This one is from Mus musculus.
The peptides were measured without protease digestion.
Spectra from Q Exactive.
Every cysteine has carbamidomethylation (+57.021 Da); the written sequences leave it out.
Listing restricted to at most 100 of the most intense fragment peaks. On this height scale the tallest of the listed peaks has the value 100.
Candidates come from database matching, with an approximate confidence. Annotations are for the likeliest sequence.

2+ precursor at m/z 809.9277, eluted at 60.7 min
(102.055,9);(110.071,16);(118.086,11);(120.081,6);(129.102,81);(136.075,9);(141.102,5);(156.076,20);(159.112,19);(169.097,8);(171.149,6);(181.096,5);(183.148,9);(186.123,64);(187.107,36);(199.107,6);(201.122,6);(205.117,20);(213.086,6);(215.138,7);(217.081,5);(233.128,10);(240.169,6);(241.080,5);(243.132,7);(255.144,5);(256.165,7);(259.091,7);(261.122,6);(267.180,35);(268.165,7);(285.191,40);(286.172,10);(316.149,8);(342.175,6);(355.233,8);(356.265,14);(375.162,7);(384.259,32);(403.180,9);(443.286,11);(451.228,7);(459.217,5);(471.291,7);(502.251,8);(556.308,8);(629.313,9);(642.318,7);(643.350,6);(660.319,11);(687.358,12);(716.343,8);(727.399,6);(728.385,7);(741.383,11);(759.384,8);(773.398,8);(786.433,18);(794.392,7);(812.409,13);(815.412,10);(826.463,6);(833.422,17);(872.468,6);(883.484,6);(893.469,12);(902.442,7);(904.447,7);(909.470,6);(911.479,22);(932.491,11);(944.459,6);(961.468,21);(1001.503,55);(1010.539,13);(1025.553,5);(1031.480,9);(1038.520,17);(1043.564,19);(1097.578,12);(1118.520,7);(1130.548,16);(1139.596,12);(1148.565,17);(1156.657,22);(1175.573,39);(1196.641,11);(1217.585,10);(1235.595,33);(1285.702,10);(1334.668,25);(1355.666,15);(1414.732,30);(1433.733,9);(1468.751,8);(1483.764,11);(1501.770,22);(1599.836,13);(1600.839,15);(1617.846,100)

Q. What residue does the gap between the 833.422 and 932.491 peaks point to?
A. Gap 99.069: valine (V), residue mass 99.068.

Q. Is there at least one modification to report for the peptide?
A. None.

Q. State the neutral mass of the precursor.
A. From (m/z − 1.00728) × 2 we get 1617.841 Da.

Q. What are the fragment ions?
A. 118.09 is y1 +V | 205.12 is y2 +S | 833.42 is y7 | 932.49 is y8 +V | 1148.57 is y10 +SE | 1235.60 is y11 +S | 1334.67 is y12 +V | 1433.73 is y13 +V | 186.12 is b2 +GK | 285.19 is b3 +V | 384.26 is b4 +V | 471.29 is b5 +S | 687.36 is b7 +SE | 786.43 is b8 +V | 1043.56 is b10 +KE | 1156.66 is b11 +I | 1285.70 is b12 +E | 643.35 is b12++ | 1414.73 is b13 +E | 1501.77 is b14 +S | 187.11 is y2-H2O | 316.15 is y3-H2O | 815.41 is y7-H2O | 1130.55 is y10-H2O | 1217.59 is y11-H2O | 169.10 is b2-NH3 | 267.18 is b3-H2O | 268.17 is b3-NH3 | 1025.55 is b10-H2O | 1483.76 is b14-H2O | 356.27 is a4 | 403.18 is VSSE internal | 102.06 is imm. E

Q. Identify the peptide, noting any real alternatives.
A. GKVVSSEVKEIEESV (prob. 99%)
Probable co-eluting peptide: SVVPSPKVSDTVVEPYNATLSVH [z=3] - 156.08 is y1 | 255.14 is y2 | 342.18 is y3 | 556.31 is y5 | 741.38 is y7 | 904.45 is y8 | 1001.50 is y9 | 1097.58 is b11 | 1196.64 is b12